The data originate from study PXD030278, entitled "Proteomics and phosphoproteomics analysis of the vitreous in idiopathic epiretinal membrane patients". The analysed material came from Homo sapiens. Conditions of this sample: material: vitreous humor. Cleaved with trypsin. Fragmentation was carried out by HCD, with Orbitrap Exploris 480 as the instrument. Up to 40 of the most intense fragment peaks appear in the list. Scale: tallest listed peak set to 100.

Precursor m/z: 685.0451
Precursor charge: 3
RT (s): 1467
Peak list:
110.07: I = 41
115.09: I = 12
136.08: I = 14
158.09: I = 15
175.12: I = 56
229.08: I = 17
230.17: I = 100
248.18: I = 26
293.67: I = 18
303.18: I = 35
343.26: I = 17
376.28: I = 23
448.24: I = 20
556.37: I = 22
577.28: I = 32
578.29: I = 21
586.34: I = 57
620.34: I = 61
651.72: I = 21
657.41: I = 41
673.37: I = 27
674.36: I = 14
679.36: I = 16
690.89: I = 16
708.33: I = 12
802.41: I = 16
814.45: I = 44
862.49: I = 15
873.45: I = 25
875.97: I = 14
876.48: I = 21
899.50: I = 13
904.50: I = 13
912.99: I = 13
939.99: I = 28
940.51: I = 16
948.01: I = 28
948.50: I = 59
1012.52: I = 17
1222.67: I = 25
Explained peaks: 175.12 y1 +R, 303.18 y3 +GA, 673.37 y6 +LQE, 802.41 y7 +E, 873.45 y8 +A, 620.34 y11++ +PLR, 586.34 b2 +[TMT6plex]-QK[Succinyl], 293.67 b2++, 814.45 b4 +VE, 690.89 b9++, 875.97 b12++ +LQE, 904.50 b13++ +G, 939.99 b14++ +A, 158.09 y1-NH3, 1012.52 y9-NH3, 1222.67 y11-NH3, 657.41 a3, 679.36 precursor-NH3+++, 230.17 intact tag
Suggested sequence: [TMT6plex]-QK[Succinyl]VEPLRAELQEGAR
Estimated probability: 0.90
Close rivals: none found
Mods: a TMT 6/10/11-plex tag on the N-terminus and succinylation on K2
Theoretical neutral mass: 2052.1167 Da
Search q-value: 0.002
Protein match: Apolipoprotein A-I (APOA1, P02647)
Taxon: Homo sapiens
Neutral mass: 2052.113 Da